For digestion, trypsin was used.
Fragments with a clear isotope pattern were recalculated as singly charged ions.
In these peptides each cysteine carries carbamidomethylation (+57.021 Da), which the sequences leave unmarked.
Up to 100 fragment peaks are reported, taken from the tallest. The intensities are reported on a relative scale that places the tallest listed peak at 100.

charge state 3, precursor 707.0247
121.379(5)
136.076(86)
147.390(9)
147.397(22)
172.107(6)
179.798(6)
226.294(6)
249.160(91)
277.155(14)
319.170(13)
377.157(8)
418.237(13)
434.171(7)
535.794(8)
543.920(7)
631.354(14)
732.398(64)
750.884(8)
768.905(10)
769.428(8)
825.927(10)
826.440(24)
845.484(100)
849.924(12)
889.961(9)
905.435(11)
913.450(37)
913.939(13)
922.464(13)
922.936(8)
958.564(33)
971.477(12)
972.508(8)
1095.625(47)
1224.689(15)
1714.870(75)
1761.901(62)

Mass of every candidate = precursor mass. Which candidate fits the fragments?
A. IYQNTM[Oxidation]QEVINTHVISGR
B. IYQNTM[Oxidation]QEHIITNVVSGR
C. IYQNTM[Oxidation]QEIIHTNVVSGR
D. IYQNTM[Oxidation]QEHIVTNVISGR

B
A count of matched b and y ions gives 6 for A, 10 for B, 8 for C and 7 for D.

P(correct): 0.99
Peaks accounted for: 845.48 y8, 249.16 a2, 136.08 immonium Y, 1714.87 y15, 732.40 y7, 1095.63 y10, 913.45 y16-NH3++, 958.56 y9, 1224.69 y11, 631.35 y6, 277.16 b2, 319.17 y3, 418.24 y4